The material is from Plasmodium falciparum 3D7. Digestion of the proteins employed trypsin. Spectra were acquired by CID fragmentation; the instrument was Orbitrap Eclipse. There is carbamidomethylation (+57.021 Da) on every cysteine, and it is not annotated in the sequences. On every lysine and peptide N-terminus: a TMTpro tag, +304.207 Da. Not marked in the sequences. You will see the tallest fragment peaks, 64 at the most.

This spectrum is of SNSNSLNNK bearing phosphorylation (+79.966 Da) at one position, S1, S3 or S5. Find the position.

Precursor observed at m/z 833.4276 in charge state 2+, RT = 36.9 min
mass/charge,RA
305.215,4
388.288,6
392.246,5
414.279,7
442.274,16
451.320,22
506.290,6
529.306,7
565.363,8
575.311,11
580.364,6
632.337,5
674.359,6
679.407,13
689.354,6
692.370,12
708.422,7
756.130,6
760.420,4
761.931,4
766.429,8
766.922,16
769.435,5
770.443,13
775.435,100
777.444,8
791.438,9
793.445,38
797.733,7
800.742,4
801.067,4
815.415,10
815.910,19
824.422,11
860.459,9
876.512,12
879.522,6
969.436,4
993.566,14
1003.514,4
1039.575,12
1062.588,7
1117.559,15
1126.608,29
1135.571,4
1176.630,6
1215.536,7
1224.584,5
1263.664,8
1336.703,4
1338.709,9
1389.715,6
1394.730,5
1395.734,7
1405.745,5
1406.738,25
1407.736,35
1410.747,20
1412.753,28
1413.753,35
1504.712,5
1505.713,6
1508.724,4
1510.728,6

The assignment to S3 agrees with b1 at 392.246 and b2 at 506.290, while the assignment to S1 does not. The site that agrees with y5 at 879.522 and y6 at 993.566 is S3 and not S5. The site is S3, that is, SNS(+79.97)NSLNNK.

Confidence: 0.98
What each peak is: 451.320 -> y1 | 1117.559 -> b8-98 | 993.566 -> y6 | 679.407 -> y3 | 575.311 -> b3-98 | 824.422 -> p-18^2+ | 565.363 -> y2 | 1215.536 -> b8 | 1062.588 -> y7-98 | 506.290 -> b2 | 689.354 -> b4-98 | 879.522 -> y5 | 1176.630 -> y8-98 | 392.246 -> b1 | 1003.514 -> b7-98 | 305.215 -> cleaved tag | 969.436 -> b6-18
Probably co-isolated: HSYVS(+79.97)QEK [z=2] - 529.306 -> b2 | 580.364 -> y2 | 692.370 -> b3 | 708.422 -> y3 | 791.438 -> b4 | 1224.584 -> y7